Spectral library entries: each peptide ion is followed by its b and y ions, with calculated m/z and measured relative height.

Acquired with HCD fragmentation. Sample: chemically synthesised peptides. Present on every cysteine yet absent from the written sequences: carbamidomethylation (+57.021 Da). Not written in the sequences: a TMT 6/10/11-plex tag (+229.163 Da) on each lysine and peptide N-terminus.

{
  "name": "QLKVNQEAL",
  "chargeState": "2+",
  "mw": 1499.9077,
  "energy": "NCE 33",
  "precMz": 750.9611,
  "ions": [[132.10, 2, "y(1)+"], [203.14, 2, "y(2)+"], [358.23, 17, "b(1)+"], [460.24, 1, "y(4)+"], [464.32, 14, "b(4)++"], [471.31, 7, "b(2)+"], [521.34, 21, "b(5)++"], [574.28, 1, "y(5)+"], [585.37, 33, "b(6)++"], [649.90, 100, "b(7)++"], [685.41, 57, "b(8)++"], [828.57, 5, "b(3)+"], [927.64, 4, "b(4)+"], [1030.61, 5, "y(7)+"], [1041.68, 3, "b(5)+"], [1143.69, 9, "y(8)+"], [1169.74, 2, "b(6)+"]]
}

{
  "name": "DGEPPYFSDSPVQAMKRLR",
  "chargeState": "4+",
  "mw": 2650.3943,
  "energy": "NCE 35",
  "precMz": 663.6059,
  "ions": [[175.12, 7, "y(1)+"], [288.20, 1, "y(2)+"], [345.20, 4, "b(1)+"], [402.22, 6, "b(2)+"], [443.28, 6, "y(9)+++"], [472.29, 15, "y(10)+++"], [502.32, 1, "y(6)++"], [531.26, 100, "b(3)+"], [539.64, 4, "y(12)+++"], [566.35, 2, "y(7)++"], [588.66, 8, "y(13)+++"], [615.89, 2, "y(8)++"], [628.31, 31, "b(4)+"], [675.37, 5, "y(15)+++"], [707.72, 8, "y(16)+++"], [707.93, 44, "y(10)++"], [725.37, 1, "b(5)+"], [765.44, 15, "y(11)++"], [808.96, 38, "y(12)++"], [882.49, 37, "y(13)++"], [888.43, 18, "b(6)+"], [964.02, 13, "y(14)++"], [1012.55, 9, "y(15)++"], [1035.50, 1, "b(7)+"], [1237.56, 1, "b(9)+"]]
}

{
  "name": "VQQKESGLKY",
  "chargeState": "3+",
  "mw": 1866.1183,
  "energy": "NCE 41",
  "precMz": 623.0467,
  "ions": [[182.08, 32, "y(1)+"], [329.24, 100, "b(1)+"], [457.30, 73, "b(2)+"], [471.81, 23, "b(4)++"], [536.33, 35, "b(5)++"], [539.34, 93, "y(2)+"], [579.85, 17, "b(6)++"], [585.36, 61, "b(3)+"], [608.36, 64, "b(7)++"], [641.89, 35, "y(7)++"], [652.42, 21, "y(3)+"], [664.90, 31, "b(8)++"], [705.92, 34, "y(8)++"], [709.44, 44, "y(4)+"], [769.95, 53, "y(9)++"], [796.48, 93, "y(5)+"], [925.52, 73, "y(6)+"], [1215.71, 16, "b(7)+"], [1282.78, 13, "y(7)+"]]
}

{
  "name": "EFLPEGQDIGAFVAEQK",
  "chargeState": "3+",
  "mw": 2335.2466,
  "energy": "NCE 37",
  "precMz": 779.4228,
  "ions": [[359.21, 9, "b(1)+"], [376.28, 39, "y(1)+"], [504.33, 30, "y(2)+"], [506.28, 21, "b(2)+"], [619.37, 100, "b(3)+"], [633.38, 29, "y(3)+"], [704.41, 56, "y(4)+"], [716.42, 3, "b(4)+"], [803.48, 23, "y(5)+"], [845.46, 29, "b(5)+"], [902.48, 10, "b(6)+"], [950.55, 12, "y(6)+"], [1021.59, 3, "y(7)+"], [1030.54, 10, "b(7)+"], [1078.61, 14, "y(8)+"], [1145.57, 36, "b(8)+"], [1191.69, 1, "y(9)+"], [1258.65, 3, "b(9)+"], [1306.72, 1, "y(10)+"], [1315.67, 4, "b(10)+"], [1386.71, 6, "b(11)+"], [1533.78, 1, "b(12)+"]]
}

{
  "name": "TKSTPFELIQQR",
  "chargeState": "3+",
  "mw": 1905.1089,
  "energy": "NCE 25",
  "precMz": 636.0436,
  "ions": [[175.12, 17, "y(1)+"], [303.18, 2, "y(2)+"], [344.74, 6, "b(2)++"], [388.26, 7, "b(3)++"], [431.24, 5, "y(3)+"], [438.78, 100, "b(4)++"], [515.79, 14, "y(8)++"], [544.32, 7, "y(4)+"], [560.84, 13, "b(6)++"], [625.36, 48, "b(7)++"], [657.40, 18, "y(5)+"], [681.91, 44, "b(8)++"], [738.45, 31, "b(9)++"], [786.45, 11, "y(6)+"], [802.48, 17, "b(10)++"], [933.52, 5, "y(7)+"], [1030.57, 48, "y(8)+"], [1131.62, 3, "y(9)+"], [1218.65, 4, "y(10)+"]]
}

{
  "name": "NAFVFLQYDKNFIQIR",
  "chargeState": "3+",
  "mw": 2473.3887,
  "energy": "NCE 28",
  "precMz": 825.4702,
  "ions": [[175.12, 32, "y(1)+"], [288.20, 3, "y(2)+"], [344.21, 18, "b(1)+"], [415.25, 16, "b(2)+"], [416.26, 9, "y(3)+"], [529.35, 5, "y(4)+"], [562.32, 14, "b(3)+"], [574.36, 100, "y(7)++"], [631.87, 3, "y(8)++"], [661.39, 17, "b(4)+"], [676.41, 3, "y(5)+"], [713.41, 7, "y(9)++"], [777.44, 3, "y(10)++"], [808.46, 19, "b(5)+"], [833.98, 3, "y(11)++"], [842.98, 8, "b(10)++"], [907.51, 3, "y(12)++"], [921.54, 5, "b(6)+"], [957.05, 4, "y(13)++"], [1030.07, 5, "b(13)++"], [1030.58, 12, "y(14)++"], [1066.10, 4, "y(15)++"], [1094.10, 6, "b(14)++"], [1150.65, 9, "b(15)++"], [1327.69, 10, "b(9)+"]]
}

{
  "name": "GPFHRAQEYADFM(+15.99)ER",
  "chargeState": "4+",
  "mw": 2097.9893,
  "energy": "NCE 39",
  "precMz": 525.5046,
  "ions": [[175.12, 22, "y(1)+"], [275.50, 3, "b(5)+++"], [287.19, 15, "b(1)+"], [299.17, 1, "b(6)+++"], [299.64, 3, "y(4)++"], [304.16, 9, "y(2)+"], [334.69, 1, "b(4)++"], [341.86, 13, "b(7)+++"], [384.24, 2, "b(2)+"], [384.88, 23, "b(8)+++"], [412.74, 9, "b(5)++"], [439.23, 3, "b(9)+++"], [448.26, 8, "b(6)++"], [451.20, 14, "y(3)+"], [512.29, 34, "b(7)++"], [531.31, 10, "b(3)+"], [576.81, 100, "b(8)++"], [598.27, 13, "y(4)+"], [658.34, 18, "b(9)++"], [668.37, 2, "b(4)+"], [693.86, 4, "b(10)++"], [713.29, 12, "y(5)+"], [751.37, 14, "b(11)++"], [784.33, 7, "y(6)+"]]
}